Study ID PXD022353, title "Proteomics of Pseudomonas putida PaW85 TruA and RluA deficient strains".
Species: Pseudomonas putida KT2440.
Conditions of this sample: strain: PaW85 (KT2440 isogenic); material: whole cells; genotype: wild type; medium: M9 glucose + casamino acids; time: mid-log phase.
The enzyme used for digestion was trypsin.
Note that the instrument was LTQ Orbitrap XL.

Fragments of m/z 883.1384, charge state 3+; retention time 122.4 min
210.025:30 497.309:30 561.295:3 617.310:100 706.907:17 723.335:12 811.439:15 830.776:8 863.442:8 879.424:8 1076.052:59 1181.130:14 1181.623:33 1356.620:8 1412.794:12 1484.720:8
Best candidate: SAKPIPVIAGTGAN(+0.98)STAEAVHLTQNAK
Est. probability: 55%
Fragment matches:
561.295  y5
811.439  y7
1181.623  y11
1484.720  y14
1076.052  y22²⁺
1181.130  y24²⁺
497.309  b5